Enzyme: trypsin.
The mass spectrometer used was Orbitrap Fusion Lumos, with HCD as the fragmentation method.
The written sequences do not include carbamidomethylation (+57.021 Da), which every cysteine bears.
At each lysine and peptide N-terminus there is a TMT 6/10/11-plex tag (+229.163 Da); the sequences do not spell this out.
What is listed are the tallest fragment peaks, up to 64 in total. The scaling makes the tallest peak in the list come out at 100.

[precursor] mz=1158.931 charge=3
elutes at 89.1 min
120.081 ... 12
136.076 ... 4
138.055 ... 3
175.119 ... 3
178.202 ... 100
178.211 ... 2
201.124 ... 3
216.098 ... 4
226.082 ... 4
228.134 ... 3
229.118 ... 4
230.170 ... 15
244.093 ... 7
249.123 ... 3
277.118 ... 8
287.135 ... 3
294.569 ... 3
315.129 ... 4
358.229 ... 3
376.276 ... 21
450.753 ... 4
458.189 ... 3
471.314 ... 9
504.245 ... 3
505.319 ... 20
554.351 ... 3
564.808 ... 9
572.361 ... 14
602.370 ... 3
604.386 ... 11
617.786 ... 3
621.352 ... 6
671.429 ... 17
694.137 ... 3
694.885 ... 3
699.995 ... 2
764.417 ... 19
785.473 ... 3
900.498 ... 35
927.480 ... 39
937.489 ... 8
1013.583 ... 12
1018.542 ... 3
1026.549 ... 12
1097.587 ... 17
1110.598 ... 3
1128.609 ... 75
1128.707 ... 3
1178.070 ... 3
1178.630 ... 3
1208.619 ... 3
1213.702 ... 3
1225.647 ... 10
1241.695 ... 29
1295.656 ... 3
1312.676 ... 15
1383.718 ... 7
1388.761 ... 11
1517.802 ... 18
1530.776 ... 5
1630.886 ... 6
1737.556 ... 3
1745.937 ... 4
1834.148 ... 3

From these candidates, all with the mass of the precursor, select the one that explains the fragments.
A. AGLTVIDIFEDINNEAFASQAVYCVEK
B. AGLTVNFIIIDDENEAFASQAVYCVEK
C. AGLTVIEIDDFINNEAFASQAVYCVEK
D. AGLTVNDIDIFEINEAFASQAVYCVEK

Answer D: AGLTVNDIDIFEINEAFASQAVYCVEK. b and y ions with a match: 16 for A, 17 for B, 16 for C and 23 for D.

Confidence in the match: almost certain, 99%
Interpreted peaks: 376.276 -> y1; 505.319 -> y2; 604.386 -> y3; 764.417 -> y4; 927.480 -> y5; 1026.549 -> y6; 1097.587 -> y7; 1225.647 -> y8; 1312.676 -> y9; 1383.718 -> y10; 1530.776 -> y11; 358.229 -> b2; 471.314 -> b3; 572.361 -> b4; 671.429 -> b5; 785.473 -> b6; 900.498 -> b7; 1013.583 -> b8; 1128.609 -> b9; 1241.695 -> b10; 1388.761 -> b11; 1517.802 -> b12; 1630.886 -> b13; 1208.619 -> y8-NH3; 1295.656 -> y9-NH3; 554.351 -> b4-H2O; 1110.598 -> b9-H2O; 1213.702 -> a10; 201.124 -> internal-TV; 216.098 -> internal-SQ; 226.082 -> internal-NE-H2O; 228.134 -> internal-IN; 229.118 -> internal-DI; 244.093 -> internal-NE; 249.123 -> internal-FE-CO; 277.118 -> internal-FE; 287.135 -> internal-ASQ; 315.129 -> internal-NEA; 458.189 -> internal-NDID; 504.245 -> internal-FEIN; 120.081 -> imm F; 136.076 -> imm Y; 230.170 -> cleaved tag